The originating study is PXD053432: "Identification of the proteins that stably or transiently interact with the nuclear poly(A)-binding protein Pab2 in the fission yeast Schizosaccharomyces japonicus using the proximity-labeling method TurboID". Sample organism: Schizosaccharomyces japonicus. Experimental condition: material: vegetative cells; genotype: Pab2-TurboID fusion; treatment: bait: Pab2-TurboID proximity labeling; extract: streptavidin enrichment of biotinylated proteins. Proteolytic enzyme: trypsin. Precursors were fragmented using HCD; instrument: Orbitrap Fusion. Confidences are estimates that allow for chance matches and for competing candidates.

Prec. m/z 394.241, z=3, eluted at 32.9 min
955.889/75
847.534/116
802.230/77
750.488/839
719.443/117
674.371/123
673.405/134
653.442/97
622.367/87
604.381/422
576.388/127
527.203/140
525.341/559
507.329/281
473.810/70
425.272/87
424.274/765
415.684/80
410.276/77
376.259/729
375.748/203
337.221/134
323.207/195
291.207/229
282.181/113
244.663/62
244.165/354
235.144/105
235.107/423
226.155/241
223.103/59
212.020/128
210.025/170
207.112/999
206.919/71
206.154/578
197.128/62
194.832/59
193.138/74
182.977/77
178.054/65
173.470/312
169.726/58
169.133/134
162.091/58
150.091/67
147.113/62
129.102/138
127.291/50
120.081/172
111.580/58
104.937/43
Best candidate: SFVPPKPALPK
How sure: confident, 99%
Modifications: none
Share of listed intensity explained: 60%
Backbone bonds with an ion: 7 of 10
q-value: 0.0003
Source protein: Eukaryotic peptide chain release factor GTP-binding subunit (sup35, B6JYN0)
Protein positions: 107-117
Protein's organism: Schizosaccharomyces japonicus
Residues whose order the peaks leave open: S1-F2, P7-L9
Peak labels: 120.081 (immonium F), 129.102 (y1-H2O), 147.113 (y1), 169.133 (VP-CO internal), 197.128 (VP internal), 207.112 (a2), 226.155 (y2-H2O), 235.107 (b2), 244.165 (y2), 282.181 (PAL internal), 323.207 (PPK internal), 375.748 (y7^2), 410.276 (y4-H2O), 424.274 (y8^2), 473.810 (y9^2), 507.329 (PKPAL internal), 525.341 (y5), 604.381 (PPKPAL internal), 653.442 (y6), 750.488 (y7), 847.534 (y8)